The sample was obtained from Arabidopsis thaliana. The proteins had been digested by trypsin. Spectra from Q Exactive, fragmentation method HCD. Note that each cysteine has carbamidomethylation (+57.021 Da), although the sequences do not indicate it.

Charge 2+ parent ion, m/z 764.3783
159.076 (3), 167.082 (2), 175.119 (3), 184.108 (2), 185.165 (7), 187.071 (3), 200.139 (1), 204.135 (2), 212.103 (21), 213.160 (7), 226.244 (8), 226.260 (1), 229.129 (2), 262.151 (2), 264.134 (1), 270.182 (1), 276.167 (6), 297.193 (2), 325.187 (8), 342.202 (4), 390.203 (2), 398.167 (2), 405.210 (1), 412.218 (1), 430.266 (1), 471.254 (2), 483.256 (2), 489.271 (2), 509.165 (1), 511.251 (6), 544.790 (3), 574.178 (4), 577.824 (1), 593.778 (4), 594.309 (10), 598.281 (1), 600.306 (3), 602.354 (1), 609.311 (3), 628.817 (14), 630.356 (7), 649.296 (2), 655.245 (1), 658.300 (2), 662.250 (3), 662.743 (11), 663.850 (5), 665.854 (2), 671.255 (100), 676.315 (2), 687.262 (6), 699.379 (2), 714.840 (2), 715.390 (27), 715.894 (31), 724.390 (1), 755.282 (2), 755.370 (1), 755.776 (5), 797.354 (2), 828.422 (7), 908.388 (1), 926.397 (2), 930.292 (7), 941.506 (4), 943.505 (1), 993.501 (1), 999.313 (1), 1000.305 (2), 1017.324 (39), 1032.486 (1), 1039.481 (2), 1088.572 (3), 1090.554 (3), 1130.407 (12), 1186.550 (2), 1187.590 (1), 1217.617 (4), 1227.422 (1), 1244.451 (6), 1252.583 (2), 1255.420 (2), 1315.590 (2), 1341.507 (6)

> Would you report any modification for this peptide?
Yes. The peptide carries the following: phosphorylation on S7.

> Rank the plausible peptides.
VLEFLES[Phospho]PKETR 0.99

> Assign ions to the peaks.
175.119 -> y1 | 185.165 -> a2 | 213.160 -> b2 | 276.167 -> y2 | 342.202 -> b3 | 390.203 -> int. LEF | 405.210 -> y3 | 489.271 -> b4 | 544.790 -> y9-H3PO4²⁺ | 593.778 -> y9²⁺ | 602.354 -> b5 | 609.311 -> y10-H3PO4²⁺ | 630.356 -> y5 | 649.296 -> y10-H2O²⁺ | 658.300 -> y10²⁺ | 665.854 -> y11-H3PO4²⁺ | 699.379 -> y6-H3PO4 | 714.840 -> y11²⁺ | 715.390 -> parent-H3PO4²⁺ | 715.894 -> parent-H3PO4²⁺ iso1 | 755.370 -> parent-H2O²⁺ | 797.354 -> y6 | 828.422 -> y7-H3PO4 | 908.388 -> y7-H2O | 926.397 -> y7 | 941.506 -> y8-H3PO4 | 1039.481 -> y8 | 1088.572 -> y9-H3PO4 | 1186.550 -> y9 | 1217.617 -> y10-H3PO4 | 1252.583 -> b10 | 1315.590 -> y10

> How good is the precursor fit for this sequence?
The theoretical value, m/z 764.3764, yields a relative error of +2.5 ppm.

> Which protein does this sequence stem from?
DEK domain-containing chromatin-associated protein 2 (DEK2, Q84JB7), residues 232 to 243 (other genes whose proteins hold it: 2).